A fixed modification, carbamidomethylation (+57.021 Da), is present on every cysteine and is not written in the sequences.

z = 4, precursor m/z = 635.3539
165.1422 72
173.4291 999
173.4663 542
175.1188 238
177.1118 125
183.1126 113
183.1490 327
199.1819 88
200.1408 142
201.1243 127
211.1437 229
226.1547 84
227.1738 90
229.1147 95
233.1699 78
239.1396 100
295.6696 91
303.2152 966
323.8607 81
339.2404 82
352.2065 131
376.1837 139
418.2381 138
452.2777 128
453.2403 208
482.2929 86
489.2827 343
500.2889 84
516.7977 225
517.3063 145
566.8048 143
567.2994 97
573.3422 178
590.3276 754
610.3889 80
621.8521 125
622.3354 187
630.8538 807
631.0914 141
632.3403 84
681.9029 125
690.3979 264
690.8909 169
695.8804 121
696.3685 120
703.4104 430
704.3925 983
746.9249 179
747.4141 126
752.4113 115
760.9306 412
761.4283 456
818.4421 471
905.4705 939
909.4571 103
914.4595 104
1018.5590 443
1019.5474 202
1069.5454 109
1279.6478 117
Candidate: KPIISAVGHEIDFLLSDLTADKR
Assignment confidence: very strong
Modifications: none | Elemental formula: C114H188N30O35 | Theoretical neutral mass: 2537.3853 Da | Cleavages seen: 18 of 22 | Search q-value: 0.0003 | Species: Fusobacterium nucleatum | Neutral mass: 2537.386 Da | Order not shown by the fragments: K1-P2, S5-A6, V7-H9
Fragment assignments: 175.1188 = y1; 183.1126 = internal IS-H2O; 183.1490 = internal PI-CO; 201.1243 = internal IS; 211.1437 = internal PI; 226.1547 = b2; 295.6696 = y5^2; 303.2152 = y2; 339.2404 = b3; 352.2065 = y6^2; 418.2381 = y3; 452.2777 = b9^2; 453.2403 = y8^2; 489.2827 = y4; 516.7977 = b10^2; 573.3422 = b11^2; 590.3276 = y5; 610.3889 = b6; 621.8521 = b12-H2O^2; 622.3354 = b12-NH3^2; 630.8538 = b12^2; 631.0914 = prec-NH3^4; 695.8804 = b13-NH3^2; 696.3685 = y19^3; 703.4104 = y6; 704.3925 = b13^2; 752.4113 = b14-NH3^2; 760.9306 = b14^2; 761.4283 = b14^2 isotope; 818.4421 = y7; 905.4705 = y8; 1018.5590 = y9

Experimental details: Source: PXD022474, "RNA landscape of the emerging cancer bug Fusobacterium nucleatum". This sample is of Fusobacterium nucleatum subsp. nucleatum ATCC 23726 origin. Experimental condition: strain: ATCC 23726. Digest: trypsin. Mass spectrometer Orbitrap Fusion, fragmentation HCD.